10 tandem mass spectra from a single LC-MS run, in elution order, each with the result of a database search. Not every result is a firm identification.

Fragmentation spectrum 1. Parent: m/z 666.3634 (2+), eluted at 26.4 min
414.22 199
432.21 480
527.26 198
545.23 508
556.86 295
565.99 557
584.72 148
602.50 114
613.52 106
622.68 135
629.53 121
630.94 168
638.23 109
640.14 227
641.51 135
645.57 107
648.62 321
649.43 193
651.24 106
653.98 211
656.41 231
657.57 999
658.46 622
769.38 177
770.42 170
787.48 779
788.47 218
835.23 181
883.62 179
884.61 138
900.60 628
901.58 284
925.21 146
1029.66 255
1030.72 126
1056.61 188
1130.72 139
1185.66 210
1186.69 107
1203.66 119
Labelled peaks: y5 (658.46), y6 +E (787.48), y7 +L (900.60), y8 +E (1029.66), y9 +T (1130.72), y9^2+ (565.99), b9 (1056.61), b10 +Q(+0.98) (1185.66), b4-H2O (414.22), b5-H2O (527.26), b6-H2O (656.41), b7-H2O (769.38), b4 or y3 (432.21), b5 or y4 (545.23), precursor-H2O^2+ (657.57), y6 iso1 (788.47), y7 iso1 (901.58), y8 iso1 (1030.72), b10 iso1 (1186.69)
Suggested sequence: SNTELELLRQ(+0.98)K [leaning]

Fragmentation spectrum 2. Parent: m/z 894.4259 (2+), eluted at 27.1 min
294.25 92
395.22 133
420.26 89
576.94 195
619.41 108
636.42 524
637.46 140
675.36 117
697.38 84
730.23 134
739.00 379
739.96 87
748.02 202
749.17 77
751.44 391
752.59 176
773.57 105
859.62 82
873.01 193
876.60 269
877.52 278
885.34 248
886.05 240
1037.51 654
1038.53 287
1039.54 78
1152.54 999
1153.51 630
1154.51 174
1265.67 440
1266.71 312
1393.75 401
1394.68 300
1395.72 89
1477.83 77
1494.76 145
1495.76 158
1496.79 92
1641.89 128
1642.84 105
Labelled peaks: y2 +FK (294.25), y3 +T (395.22), y5 +IQ (636.42), y6 +D (751.44), y13 (1496.79), b4 (420.26), b6 +VR (675.36), b9 +SC(+57.02)D (1037.51), b10 +D (1152.54), b10^2+ (576.94), b11 +I (1265.67), b12 +Q (1393.75), b12^2+ (697.38), b13 +T (1494.76), b13^2+ (748.02), b14 +F (1641.89), y5-NH3 (619.41), b13-NH3 (1477.83), b13-H2O^2+ (739.00), precursor-H2O^2+ (885.34), y5 iso1 (637.46), y6 iso1 (752.59), b9 iso1 (1038.53), b10 iso1 (1153.51), b11 iso1 (1266.71), b12 iso1 (1394.68), b13 iso1 (1495.76), b14 iso1 (1642.84)
Suggested sequence: (+57.02)-YAGAVRSC(+57.02)DDIQTFK [leaning]

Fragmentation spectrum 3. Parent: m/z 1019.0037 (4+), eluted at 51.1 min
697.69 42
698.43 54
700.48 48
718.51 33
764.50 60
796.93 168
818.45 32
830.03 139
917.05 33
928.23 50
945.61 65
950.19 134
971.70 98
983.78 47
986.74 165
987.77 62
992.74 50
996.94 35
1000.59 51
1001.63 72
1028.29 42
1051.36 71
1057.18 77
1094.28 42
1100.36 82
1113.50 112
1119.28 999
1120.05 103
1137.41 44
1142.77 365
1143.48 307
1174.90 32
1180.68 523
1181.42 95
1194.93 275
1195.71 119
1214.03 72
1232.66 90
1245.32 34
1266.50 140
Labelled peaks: y19^2+ (1028.29), y22^2+ +PHV (1194.93), y22^3+ (796.93), y23^3+ +V (830.03), y30^3+ (1119.28), y31^3+ +A (1142.77), y32^3+ +L (1180.68), y34^3+ +GV (1232.66), b7 (718.51), b7-H2O (700.48), b11-H2O (1143.48)
Suggested sequence: LYTGVLAGEQEYNFVPHVTVGQNLSDDEHSDVLGQLK at M+1 [leaning]

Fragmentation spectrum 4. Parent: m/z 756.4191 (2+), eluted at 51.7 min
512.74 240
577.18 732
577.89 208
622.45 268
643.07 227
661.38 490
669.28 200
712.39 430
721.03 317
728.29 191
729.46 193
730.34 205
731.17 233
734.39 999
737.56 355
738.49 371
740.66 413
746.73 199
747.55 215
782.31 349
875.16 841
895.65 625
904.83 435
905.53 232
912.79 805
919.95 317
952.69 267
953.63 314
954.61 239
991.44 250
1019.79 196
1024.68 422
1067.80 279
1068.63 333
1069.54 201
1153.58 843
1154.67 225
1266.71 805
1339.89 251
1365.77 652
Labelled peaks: y6 (730.34), y10^2+ (622.45), b5 (669.28), b6 +L (782.31), b7 +I (895.65), b8 +E (1024.68), b9 +E (1153.58), b10 +L (1266.71), b11 +V (1365.77), precursor-H2O^2+ (747.55), b9 iso1 (1154.67)
Suggested sequence: (+26.02)-LERDELIEELVK [leaning]

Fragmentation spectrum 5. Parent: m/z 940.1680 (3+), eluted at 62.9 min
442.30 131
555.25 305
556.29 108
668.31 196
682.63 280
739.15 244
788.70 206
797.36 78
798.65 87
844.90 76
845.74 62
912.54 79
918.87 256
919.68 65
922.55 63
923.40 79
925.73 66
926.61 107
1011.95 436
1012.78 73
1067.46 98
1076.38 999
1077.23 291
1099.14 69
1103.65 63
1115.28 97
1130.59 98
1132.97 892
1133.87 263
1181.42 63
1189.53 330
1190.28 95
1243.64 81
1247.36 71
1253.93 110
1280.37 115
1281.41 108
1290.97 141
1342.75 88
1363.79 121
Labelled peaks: y10 (1103.65), y12 +PY (1363.79), y12^2+ (682.63), y13^2+ +L (739.15), y14^2+ +V (788.70), y15^2+ +I (844.90), y16^2+ +F (918.87), y18^2+ +EG (1011.95), y19^2+ +E (1076.38), y20^2+ +L (1132.97), y21^2+ +L (1189.53), b4 (442.30), b5 +L (555.25), b6 +L (668.31), b7 +E (797.36), b8 +E (926.61), b10 +GF (1130.59), b11 +I (1243.64), b12 +V (1342.75), b19^2+ or y19-H2O^2+ (1067.46), b5 iso1 (556.29)
Suggested sequence: (+26.02)-ASEQLLEEGFIVLPYTSDDVVLARK [tentative]

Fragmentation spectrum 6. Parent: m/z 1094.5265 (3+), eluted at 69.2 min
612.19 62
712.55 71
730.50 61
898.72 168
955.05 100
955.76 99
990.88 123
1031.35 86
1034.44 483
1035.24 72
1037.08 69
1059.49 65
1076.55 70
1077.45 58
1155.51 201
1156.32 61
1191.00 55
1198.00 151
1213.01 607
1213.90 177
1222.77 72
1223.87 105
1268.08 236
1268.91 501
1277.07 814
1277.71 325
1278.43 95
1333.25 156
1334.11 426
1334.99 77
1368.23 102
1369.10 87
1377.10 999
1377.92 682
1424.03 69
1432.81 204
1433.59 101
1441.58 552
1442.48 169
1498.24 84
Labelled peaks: y11 (1223.87), y11^2+ (612.19), y16^2+ (898.72), y17^2+ +L (955.76), y18^2+ +A (990.88), y19^2+ +S (1034.44), y21^2+ +EI (1155.51), y22^2+ +D (1213.01), y23^2+ +Q (1277.07), y24^2+ +I (1334.11), y25^2+ +S (1377.10), y26^2+ +Q (1441.58), y23-H2O^2+ (1268.08), y25-H2O^2+ (1368.23), b7-NH3 (712.55)
Suggested sequence: ATDLQSIQDEISALTDEIDGISNRTEFN(+0.98)GK [leaning]; alternatively ATDLQSIQDEISALTDEIDGISN(+0.98)RTEFNGK [doubtful]
Taxon: Bacillus subtilis

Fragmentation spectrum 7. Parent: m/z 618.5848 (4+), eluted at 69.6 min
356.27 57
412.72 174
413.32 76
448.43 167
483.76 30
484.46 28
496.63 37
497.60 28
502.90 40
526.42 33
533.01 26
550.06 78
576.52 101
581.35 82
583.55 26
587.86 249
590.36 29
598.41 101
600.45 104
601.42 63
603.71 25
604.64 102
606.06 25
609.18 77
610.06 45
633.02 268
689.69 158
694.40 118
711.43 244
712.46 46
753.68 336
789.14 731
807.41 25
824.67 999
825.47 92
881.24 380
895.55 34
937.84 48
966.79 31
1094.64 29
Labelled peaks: y9^2+ (533.01), y10^2+ +S (576.52), y11^2+ +L (633.02), y12^2+ +I (689.69), y13^2+ +Q (753.68), y14^2+ +A (789.14), y16^2+ +LA (881.24), y16^3+ (587.86), y17^2+ +L (937.84), b7 (598.41), b8 +L (711.43), b9^2+ +L (412.72), b10 +A (895.55), b10^2+ (448.43), b12 +AQ (1094.64), b13^2+ +I (604.64), b7-NH3 (581.35), b8-NH3 (694.40), b9-NH3 (807.41), y15^2+ or b9 (824.67), b8 iso1 (712.46)
Suggested sequence: (+57.02)-AGAVNAGLLAAQILSAFDEDLARK [doubtful]

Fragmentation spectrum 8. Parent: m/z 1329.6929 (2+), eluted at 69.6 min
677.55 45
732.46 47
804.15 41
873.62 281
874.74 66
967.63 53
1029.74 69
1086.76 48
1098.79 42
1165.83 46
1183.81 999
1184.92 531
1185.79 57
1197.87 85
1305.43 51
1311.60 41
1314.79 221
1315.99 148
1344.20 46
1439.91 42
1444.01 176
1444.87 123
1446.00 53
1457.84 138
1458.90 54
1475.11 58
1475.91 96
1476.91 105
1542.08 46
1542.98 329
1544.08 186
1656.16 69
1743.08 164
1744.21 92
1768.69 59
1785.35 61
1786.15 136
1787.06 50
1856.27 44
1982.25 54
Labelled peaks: y7 (677.55), y9 +PV (873.62), y11 +GV (1029.74), y12 +G (1086.76), y13 +P (1183.81), y14 +M (1314.79), y15 +Q(+0.98) (1444.01), y16 +V (1542.98), y17 +I (1656.16), y18 +S (1743.08), y19 +L (1856.27), b14 (1475.91), b18 (1786.15), b20 +PV (1982.25), y13-H2O (1165.83), b11-H2O (1098.79), b12-H2O (1197.87), b14-H2O (1457.84), y9 iso1 (874.74), y13 iso1 (1184.92), y14 iso1 (1315.99), y15 iso1 (1444.87), b14 iso1 (1476.91), y16 iso1 (1544.08), y18 iso1 (1744.21), b18 iso1 (1787.06)
Suggested sequence: ALN(+0.98)GMDSLLSIVQ(+0.98)MPGGVPVATTSIGK [leaning]

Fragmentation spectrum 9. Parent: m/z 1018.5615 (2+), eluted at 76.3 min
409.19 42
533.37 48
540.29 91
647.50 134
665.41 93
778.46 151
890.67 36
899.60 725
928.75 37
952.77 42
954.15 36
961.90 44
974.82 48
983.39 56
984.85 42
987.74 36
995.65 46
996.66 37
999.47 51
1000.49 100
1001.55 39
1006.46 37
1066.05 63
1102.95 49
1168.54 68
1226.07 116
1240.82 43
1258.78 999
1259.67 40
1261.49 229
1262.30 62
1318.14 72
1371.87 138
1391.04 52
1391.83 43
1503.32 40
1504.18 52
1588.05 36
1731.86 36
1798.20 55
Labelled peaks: y5 (533.37), y12 (1258.78), y13 +I (1371.87), y15 +SE (1588.05), y17 +PI (1798.20), y17^2+ (899.60), b6 (665.41), b7 +I (778.46), b13 (1391.04), b14 +I (1504.18), b16 +DI (1731.86), y12-H2O (1240.82), y17-H2O^2+ (890.67), b6-H2O (647.50), y12 iso1 (1259.67)
Suggested sequence: (+26.02)-IVPISEIPSDLEAIDIGTK [doubtful]

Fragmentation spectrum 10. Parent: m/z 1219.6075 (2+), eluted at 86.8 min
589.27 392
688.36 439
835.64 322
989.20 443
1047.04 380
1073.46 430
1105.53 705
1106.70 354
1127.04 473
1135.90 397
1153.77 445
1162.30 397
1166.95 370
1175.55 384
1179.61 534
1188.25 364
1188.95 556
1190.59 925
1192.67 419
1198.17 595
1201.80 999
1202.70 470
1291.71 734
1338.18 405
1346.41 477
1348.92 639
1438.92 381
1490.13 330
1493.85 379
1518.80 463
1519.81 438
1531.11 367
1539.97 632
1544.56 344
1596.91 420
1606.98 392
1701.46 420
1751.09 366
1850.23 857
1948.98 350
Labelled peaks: y6 (589.27), y7 +V (688.36), y8 +F (835.64), y12 (1291.71), y13 +F (1438.92), y14 +T (1539.97), b16 (1751.09)
Suggested sequence: (+57.02)-LAAEAGETVTFEDVLFVGGDNVK [doubtful]; alternatively LAAEAGE(+57.02)TVTFEDVLFVGGDNVK [doubtful]; alternatively LAAE(+57.02)AGETVTFEDVLFVGGDNVK [doubtful]

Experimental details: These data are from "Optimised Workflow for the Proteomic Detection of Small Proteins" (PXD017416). The sample derives from Bacillus subtilis subsp. subtilis str. 168. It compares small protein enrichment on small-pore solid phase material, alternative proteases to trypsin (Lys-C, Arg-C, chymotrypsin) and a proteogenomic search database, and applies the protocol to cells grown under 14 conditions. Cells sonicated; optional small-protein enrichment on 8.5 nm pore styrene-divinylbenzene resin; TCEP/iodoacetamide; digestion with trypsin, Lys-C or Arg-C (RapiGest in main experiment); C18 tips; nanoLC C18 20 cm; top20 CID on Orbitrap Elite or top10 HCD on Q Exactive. Recorded for this sample: strain: 168 trp+; material: cells (intracellular proteins); extract: Lys-C digest; method: LTQ Orbitrap Elite, CID. Cleaved with trypsin. Dissociation method: CID. Fragment m/z values are accurate only to about 0.5.